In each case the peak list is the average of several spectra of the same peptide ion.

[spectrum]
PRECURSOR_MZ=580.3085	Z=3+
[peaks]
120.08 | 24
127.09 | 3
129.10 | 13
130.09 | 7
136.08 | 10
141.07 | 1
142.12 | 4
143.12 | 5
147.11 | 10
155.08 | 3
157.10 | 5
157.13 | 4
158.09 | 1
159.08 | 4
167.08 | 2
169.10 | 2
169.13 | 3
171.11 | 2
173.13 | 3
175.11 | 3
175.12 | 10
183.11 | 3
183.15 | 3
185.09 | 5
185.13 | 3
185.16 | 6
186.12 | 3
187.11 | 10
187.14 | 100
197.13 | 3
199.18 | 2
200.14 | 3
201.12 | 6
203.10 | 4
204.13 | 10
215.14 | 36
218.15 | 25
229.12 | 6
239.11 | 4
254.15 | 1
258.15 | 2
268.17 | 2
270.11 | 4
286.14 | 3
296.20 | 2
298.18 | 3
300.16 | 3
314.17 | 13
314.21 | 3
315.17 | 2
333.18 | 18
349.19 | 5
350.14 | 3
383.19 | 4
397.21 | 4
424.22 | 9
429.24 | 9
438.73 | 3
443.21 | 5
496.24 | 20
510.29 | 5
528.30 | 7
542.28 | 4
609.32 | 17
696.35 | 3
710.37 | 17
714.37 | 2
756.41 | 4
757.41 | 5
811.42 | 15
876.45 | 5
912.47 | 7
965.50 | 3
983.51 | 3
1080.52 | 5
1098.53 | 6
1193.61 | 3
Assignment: TIVDVLDATTTLYN(+0.98)AK - very strong
Elemental formula: C77H127N17O28
Monoisotopic mass: 1737.9036 Da
Order taken from the database: T1-I2
Fragment assignments: 187.14 (a2), 215.14 (b2), 218.15 (y2), 496.24 (y4), 333.18 (y3), 710.37 (y6), 609.32 (y5), 811.42 (y7), 314.17 (VDV internal), 129.10 (y1-H2O), 147.11 (y1), 136.08 (Y immonium), 429.24 (b4), 130.09 (y1-NH3), 528.30 (b5), 912.47 (y8), 201.12 (y2-NH3), 229.12 (LD internal), 1098.53 (y10), 510.29 (b5-H2O), 185.09 (TT-H2O internal), 1080.52 (y10-H2O), 443.21 (DVLD internal), 756.41 (b7), 397.21 (y7-H2O 2+), 203.10 (TT internal), 197.13 (b2-H2O), 314.21 (b3), 983.51 (y9), 350.14 (YN(+0.98)A internal), 1193.61 (y11-H2O), 965.50 (y9-H2O), 200.14 (y2-H2O), 300.16 (LDA internal), 175.11 (TT-CO internal), 315.17 (y3-H2O), 296.20 (b3-H2O)

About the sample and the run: The sample comes from Escherichia coli. Fragmentation was carried out by HCD.